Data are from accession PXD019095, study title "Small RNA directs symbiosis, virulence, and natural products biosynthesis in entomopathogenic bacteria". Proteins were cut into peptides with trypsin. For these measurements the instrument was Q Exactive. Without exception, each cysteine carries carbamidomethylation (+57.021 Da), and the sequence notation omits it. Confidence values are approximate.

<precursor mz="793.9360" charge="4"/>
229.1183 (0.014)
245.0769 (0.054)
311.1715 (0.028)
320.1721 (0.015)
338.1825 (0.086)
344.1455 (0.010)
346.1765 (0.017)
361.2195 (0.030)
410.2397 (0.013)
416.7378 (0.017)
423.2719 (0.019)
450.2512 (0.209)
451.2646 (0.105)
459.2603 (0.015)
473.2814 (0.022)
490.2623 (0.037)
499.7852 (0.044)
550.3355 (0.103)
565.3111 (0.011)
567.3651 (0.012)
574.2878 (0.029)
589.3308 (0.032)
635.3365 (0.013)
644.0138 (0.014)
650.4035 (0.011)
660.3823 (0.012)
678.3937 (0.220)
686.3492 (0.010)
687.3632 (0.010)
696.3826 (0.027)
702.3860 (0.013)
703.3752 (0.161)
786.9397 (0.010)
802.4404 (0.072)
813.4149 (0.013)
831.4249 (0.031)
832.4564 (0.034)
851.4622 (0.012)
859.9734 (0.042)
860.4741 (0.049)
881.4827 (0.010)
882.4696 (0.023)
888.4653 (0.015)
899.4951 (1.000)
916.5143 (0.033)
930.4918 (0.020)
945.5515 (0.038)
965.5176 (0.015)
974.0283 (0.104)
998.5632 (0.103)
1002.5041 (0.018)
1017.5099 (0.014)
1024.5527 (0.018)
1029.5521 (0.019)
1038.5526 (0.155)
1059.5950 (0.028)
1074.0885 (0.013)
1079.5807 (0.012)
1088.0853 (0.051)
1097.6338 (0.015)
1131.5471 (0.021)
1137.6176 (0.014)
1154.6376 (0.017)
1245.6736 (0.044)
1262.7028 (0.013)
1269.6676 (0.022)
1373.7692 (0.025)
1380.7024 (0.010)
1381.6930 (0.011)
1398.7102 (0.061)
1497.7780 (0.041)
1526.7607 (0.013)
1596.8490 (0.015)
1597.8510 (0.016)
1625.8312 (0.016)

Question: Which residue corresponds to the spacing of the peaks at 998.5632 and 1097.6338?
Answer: That is a gap of 99.0706, so it matches valine (V) (residue mass 99.0684).

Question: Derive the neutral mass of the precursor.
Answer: 3171.715 Da, i.e. (m/z − 1.00728) × 4.

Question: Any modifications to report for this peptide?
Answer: No modifications to list.

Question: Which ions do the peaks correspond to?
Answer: 361.2195 (y3 +SVR); 490.2623 (y4 +E); 589.3308 (y5 +V); 703.3752 (y6 +N); 802.4404 (y7 +V); 899.4951 (y8 +P); 450.2512 (y8++); 998.5632 (y9 +V); 499.7852 (y9++); 1097.6338 (y10 +V); 338.1825 (b3 +LSH); 451.2646 (b4 +I); 550.3355 (b5 +V); 678.3937 (b6 +Q); 416.7378 (b8++ +PG); 945.5515 (b9 +L); 473.2814 (b9++); 1059.5950 (b10 +N); 1245.6736 (b11 +W); 1373.7692 (b12 +K); 859.9734 (b15++ +PTF); 916.5143 (b16++ +I); 974.0283 (b17++ +D); 1038.5526 (b18++ +E); 1088.0853 (b19++ +V); 1137.6176 (b20++ +V); 686.3492 (y6-NH3); 881.4827 (y8-H2O); 882.4696 (y8-NH3); 320.1721 (b3-H2O); 660.3823 (b6-H2O); 851.4622 (b15-NH3++); 965.5176 (b17-NH3++); 1029.5521 (b18-H2O++); 423.2719 (a4); 650.4035 (a6); 229.1183 (int ID); 245.0769 (int DE); 311.1715 (int PVN); 344.1455 (int DEV); 346.1765 (int PTF); 410.2397 (int VPVN); 459.2603 (int PTFI); 574.2878 (int PTFID); 696.3826 (int PGLNWK); 860.4741 (b15++ M+1)

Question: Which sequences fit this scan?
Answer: {"LSHIVQPGLNWKPTFIDEVVPVNVESVR": "99%"}

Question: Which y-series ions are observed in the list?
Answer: y3, y4, y5, y6, y7, y8, y9 and y10.